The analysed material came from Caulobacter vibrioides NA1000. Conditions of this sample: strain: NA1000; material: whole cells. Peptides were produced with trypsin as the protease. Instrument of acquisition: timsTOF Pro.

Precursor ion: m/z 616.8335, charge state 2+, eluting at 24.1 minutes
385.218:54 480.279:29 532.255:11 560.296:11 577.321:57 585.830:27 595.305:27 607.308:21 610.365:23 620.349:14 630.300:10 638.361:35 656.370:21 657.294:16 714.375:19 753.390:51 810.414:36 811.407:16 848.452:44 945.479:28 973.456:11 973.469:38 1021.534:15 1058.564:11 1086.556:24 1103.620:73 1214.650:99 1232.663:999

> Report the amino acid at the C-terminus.
That is lysine (K).

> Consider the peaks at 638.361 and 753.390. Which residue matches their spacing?
The interval measures 115.029 and matches asparagine (N) with deamidation, residue mass 115.027.

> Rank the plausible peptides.
EVRPGVN[+0.9840]GYLK (confidence 0.99)

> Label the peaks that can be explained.
1232.663 → precursor
1103.620 → y10
385.218 → b3
753.390 → b7
848.452 → y8
973.469 → b9
810.414 → b8
638.361 → b6
480.279 → y4
945.479 → a9
595.305 → y5
1086.556 → b10
610.365 → a6
620.349 → b6-18
1058.564 → a10

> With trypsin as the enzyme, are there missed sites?
None were missed.

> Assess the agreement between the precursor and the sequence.
The theoretical m/z is 616.8353, which gives an error of -3.0 ppm.

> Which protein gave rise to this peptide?
TonB-dependent receptor (CCNA_03574, A0A0H3CDQ6), residues 682 to 692.

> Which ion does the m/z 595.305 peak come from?
m/z 595.305, ion y5, the last 5 residues (NGYLK), charge 1+.